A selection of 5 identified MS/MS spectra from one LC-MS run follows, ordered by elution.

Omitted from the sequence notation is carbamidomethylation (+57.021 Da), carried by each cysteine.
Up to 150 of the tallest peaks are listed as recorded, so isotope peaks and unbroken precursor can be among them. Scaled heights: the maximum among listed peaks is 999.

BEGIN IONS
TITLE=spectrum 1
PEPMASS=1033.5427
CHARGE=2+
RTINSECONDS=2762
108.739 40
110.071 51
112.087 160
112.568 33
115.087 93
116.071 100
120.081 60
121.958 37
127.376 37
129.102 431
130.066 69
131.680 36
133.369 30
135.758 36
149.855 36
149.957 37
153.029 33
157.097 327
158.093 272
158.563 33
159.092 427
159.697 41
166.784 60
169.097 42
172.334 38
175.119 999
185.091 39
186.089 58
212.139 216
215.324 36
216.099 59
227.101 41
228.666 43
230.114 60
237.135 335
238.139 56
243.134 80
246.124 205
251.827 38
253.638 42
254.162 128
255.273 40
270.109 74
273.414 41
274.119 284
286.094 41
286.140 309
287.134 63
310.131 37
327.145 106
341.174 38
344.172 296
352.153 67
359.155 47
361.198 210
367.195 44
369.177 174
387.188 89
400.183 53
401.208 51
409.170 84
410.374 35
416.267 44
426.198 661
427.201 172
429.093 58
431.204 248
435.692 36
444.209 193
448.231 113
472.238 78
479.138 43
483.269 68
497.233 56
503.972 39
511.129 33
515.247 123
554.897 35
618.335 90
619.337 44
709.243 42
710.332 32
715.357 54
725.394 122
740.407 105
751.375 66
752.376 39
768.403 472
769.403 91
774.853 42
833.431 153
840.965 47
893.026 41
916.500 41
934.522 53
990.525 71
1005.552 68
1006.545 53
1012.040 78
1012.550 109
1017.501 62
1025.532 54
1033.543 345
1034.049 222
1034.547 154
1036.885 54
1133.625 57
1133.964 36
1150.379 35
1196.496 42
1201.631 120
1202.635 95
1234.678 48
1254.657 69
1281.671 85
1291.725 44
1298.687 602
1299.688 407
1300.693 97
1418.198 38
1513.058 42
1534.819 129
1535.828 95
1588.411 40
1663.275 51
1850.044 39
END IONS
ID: (+43.01)-LETGAPRPPATVTNAVSWR [99%]
Mods: carbamylation on the N-terminus | Error: +0.2 ppm | Taxon: Homo sapiens
Fragment assignments: y(1) 175.119, b(4)-H2O 426.198, y(12) 1298.687, b(7) 768.403, a(1) 129.102, immonium W 159.092, y(12) isotope 1299.688, prec 2+ 1033.543, b(1) 157.097, b(2) 286.140, y(2)-NH3 344.172, internal SW 274.119, y(1)-NH3 158.093, y(3)-NH3 431.204, prec 2+ isotope 1034.049, y(2) 361.198, internal SW-CO 246.124, b(4) 444.209, b(3)-H2O 369.177, b(4)-H2O isotope 427.201, immonium R-NH3 112.087, prec 2+ 2nd isotope 1034.547, y(7) 833.431, y(14)-NH3 1534.819, internal PR 254.162, b(5) 515.247, y(11) 1201.631, y(3) 448.231, a(7) 740.407, y(12) 2nd isotope 1300.693, y(11) isotope 1202.635, y(14)-NH3 isotope 1535.828, b(7) isotope 769.403, y(5) 618.335, b(3) 387.188, y(12)-NH3 1281.671, b(7)-NH3 751.375, internal TNA 287.134, internal TGA 230.114, internal TN 216.099, internal NA 186.089, b(5)-H2O 497.233, y(6)-NH3 715.357, internal ETGA 359.155, y(5) isotope 619.337, internal PPAT 367.195, internal AP 169.097, b(7)-NH3 isotope 752.376

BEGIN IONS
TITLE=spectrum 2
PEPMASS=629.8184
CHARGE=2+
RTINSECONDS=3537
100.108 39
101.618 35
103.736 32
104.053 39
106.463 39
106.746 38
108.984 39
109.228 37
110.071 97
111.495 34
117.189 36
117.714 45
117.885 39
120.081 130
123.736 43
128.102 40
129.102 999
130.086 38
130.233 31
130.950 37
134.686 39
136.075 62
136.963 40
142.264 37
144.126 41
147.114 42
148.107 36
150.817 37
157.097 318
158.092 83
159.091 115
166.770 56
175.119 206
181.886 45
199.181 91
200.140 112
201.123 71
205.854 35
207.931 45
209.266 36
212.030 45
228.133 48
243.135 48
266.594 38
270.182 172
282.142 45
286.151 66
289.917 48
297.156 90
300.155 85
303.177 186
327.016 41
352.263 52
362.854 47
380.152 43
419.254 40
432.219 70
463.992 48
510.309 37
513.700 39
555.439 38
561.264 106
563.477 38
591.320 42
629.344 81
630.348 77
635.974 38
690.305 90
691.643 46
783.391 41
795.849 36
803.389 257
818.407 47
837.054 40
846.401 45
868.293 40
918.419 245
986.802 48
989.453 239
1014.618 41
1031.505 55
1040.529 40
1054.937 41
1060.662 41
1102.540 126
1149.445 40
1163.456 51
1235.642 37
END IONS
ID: (+43.01)-IIADLEEEQR [99%]
Mods: carbamylation on the N-terminus | Error: +1.7 ppm | Taxon: Homo sapiens
Fragment assignments: a(1) 129.102, b(1) 157.097, y(6) 803.389, y(7) 918.419, y(8) 989.453, y(1) 175.119, y(2) 303.177, b(2) 270.182, y(9) 1102.540, y(4) 561.264, y(5) 690.305, internal IAD 300.155, y(1)-NH3 158.092, y(3) 432.219, y(2)-NH3 286.151, internal LE 243.135

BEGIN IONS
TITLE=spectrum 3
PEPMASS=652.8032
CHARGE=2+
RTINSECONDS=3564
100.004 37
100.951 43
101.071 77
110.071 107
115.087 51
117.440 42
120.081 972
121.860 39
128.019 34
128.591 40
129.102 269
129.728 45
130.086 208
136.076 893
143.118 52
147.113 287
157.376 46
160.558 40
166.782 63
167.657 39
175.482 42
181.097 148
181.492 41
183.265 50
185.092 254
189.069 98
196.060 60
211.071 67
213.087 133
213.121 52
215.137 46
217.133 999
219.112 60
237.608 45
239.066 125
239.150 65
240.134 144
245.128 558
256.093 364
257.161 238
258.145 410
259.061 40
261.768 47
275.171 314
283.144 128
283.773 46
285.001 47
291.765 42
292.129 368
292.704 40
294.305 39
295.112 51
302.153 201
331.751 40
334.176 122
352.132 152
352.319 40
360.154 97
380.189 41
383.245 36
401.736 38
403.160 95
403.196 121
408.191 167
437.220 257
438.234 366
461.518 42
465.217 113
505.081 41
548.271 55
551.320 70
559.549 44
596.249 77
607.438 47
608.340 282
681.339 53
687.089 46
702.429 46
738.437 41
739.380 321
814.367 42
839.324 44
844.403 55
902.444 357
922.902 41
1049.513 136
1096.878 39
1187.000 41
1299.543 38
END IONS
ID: (+43.01)-DPFYMGLYQK [99%]
Mods: carbamylation on the N-terminus | Error: +0.9 ppm | Taxon: Homo sapiens
Fragment assignments: internal PF-CO 217.133, immonium F 120.081, immonium Y 136.076, internal PF 245.128, y(2)-NH3 258.145, internal YQ 292.129, y(3) 438.234, b(2) 256.093, y(7) 902.444, y(6) 739.380, y(2) 275.171, y(1) 147.113, y(5) 608.340, y(1)-H2O 129.102, y(2)-H2O 257.161, y(1)-NH3 130.086, internal MGL 302.153, internal PFY 408.191, internal YMG 352.132, y(8) 1049.513, internal GLY 334.176, internal YMGL 465.217, internal MG 189.069, b(3) 403.160, immonium Q 101.071, internal PFYMG 596.249, y(4) 551.320, internal YM 295.112

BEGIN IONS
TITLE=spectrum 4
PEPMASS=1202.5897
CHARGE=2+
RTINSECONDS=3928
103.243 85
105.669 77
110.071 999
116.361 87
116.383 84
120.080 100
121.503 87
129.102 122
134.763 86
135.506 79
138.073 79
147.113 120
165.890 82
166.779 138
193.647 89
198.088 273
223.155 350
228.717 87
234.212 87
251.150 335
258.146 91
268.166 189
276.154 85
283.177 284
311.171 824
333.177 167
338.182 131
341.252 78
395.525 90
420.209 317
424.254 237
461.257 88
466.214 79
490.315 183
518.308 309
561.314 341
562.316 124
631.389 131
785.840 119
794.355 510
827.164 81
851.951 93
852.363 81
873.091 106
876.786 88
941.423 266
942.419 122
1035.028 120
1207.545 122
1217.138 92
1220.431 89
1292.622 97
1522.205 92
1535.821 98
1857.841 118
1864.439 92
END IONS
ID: (+43.01)-GPLLHISPAEELYFGSTESGEK [90%]
Mods: carbamylation on the N-terminus | Error: +2.3 ppm | Taxon: Homo sapiens
Fragment assignments: immonium H 110.071, b(3) 311.171, y(8) 794.355, internal LH-CO 223.155, b(5) 561.314, internal LH 251.150, y(4) 420.209, a(3) 283.177, b(2) 198.088, y(9) 941.423, b(4) 424.254, y(3) 333.177, internal HIS 338.182, b(5) isotope 562.316, y(1)-H2O 129.102, y(9) isotope 942.419, y(1) 147.113, immonium F 120.080, y(2)-H2O 258.146, y(2) 276.154

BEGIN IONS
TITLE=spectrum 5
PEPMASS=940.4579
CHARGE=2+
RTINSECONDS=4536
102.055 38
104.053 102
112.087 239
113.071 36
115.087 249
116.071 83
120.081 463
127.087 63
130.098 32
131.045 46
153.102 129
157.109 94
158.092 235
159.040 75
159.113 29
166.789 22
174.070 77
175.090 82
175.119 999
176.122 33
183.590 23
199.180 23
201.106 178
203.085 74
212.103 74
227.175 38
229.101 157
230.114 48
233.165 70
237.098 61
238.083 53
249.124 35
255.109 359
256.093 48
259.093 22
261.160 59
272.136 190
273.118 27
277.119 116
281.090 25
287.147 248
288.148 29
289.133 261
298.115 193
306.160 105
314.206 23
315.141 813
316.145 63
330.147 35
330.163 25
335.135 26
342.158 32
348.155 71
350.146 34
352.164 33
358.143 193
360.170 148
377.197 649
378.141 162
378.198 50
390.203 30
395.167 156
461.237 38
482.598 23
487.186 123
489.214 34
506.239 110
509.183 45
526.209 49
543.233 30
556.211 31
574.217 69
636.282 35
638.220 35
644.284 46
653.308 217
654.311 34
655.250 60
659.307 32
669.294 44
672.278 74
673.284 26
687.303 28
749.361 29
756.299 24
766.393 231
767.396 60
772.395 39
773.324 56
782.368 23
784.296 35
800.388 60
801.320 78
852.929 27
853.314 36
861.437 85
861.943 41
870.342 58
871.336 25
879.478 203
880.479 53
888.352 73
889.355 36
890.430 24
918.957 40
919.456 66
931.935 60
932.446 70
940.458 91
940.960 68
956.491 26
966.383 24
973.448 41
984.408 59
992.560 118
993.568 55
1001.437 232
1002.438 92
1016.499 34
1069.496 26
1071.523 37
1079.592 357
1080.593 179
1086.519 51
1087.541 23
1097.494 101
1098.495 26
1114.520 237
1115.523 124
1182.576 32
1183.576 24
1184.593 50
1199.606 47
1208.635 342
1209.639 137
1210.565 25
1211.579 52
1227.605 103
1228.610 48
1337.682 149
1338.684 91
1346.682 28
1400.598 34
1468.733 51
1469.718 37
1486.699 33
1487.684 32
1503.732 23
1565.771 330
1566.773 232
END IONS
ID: (+43.01)-DRPMEESLLLFEAMR [99%]
Mods: carbamylation on the N-terminus | Error: +2.4 ppm | Taxon: Homo sapiens
Fragment assignments: y(1) 175.119, b(2) 315.141, y(3) 377.197, immonium F 120.081, y(9) 1079.592, y(10) 1208.635, y(13) 1565.771, y(2)-NH3 289.133, a(2) 287.147, immonium R-NH3 112.087, b(9) 1114.520, y(1)-NH3 158.092, b(8) 1001.437, y(13) isotope 1566.773, y(6) 766.393, y(5) 653.308, y(7) 879.478, internal PME 358.143, b(2)-NH3 298.115, y(9) isotope 1080.593, internal PM-CO 201.106, internal PM 229.101, b(3)-NH3 395.167, y(11) 1337.682, y(3)-NH3 360.170, y(10) isotope 1209.639, b(9) isotope 1115.523, internal PMEE 487.186, y(8) 992.560, internal FE 277.119, y(4) 506.239, y(2) 306.160, b(10) 1227.605, immonium M 104.053, b(9)-NH3 1097.494, y(1)-H2O 157.109, b(8) isotope 1002.438, prec 2+ 940.458, y(11) isotope 1338.684, y(14) 2+ 861.437, internal AM-CO 175.090, b(6) 801.320, b(1) 159.040, internal AM 203.085, b(5) 672.278, b(7) 888.352, internal FEA 348.155, internal LF-CO 233.165, internal PMEES 574.217, prec 2+ isotope 940.960, b(2) isotope 316.145, prec-NH3 2+ 931.935, y(6) isotope 767.396, b(5)-NH3 655.250, b(8)-NH3 984.408, internal LF 261.160, b(7)-H2O 870.342, a(6) 773.324, y(8) isotope 993.568, y(7) isotope 880.479, a(9) 1086.519, y(3) isotope 378.198, b(4)-NH3 526.209, b(10) isotope 1228.610, a(10) 1199.606, a(5) 644.284, a(1) 131.045, y(14) 2+ isotope 861.943, a(8) 973.448, immonium E 102.055, internal LFEA 461.237, internal LL 227.175, b(7) isotope 889.355, internal FEA-H2O 330.147, internal FE-CO 249.124, y(5)-NH3 636.282, b(6)-NH3 784.296, y(5) isotope 654.311, y(4)-NH3 489.214, b(12)-NH3 1486.699, y(1) isotope 176.122, b(4) 543.233, internal LFE 390.203, y(2)-H2O 288.148, y(6)-NH3 749.361, internal PMEESL 687.303, y(14)-NH3 2+ 852.929, b(5) isotope 673.284, b(9)-NH3 isotope 1098.495, internal SLL 314.206, internal LL-CO 199.180, internal EE 259.093

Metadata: The biological material was derived from Homo sapiens. Experimental condition: clinical group: histologically normal; time: adult; material: monocytes; extract: basic reversed-phase peptide fractionation; method: basic reversed-phase fractionation, LTQ Orbitrap Velos; fraction: 23. Proteins were digested with trypsin. Peptide fragmentation: HCD.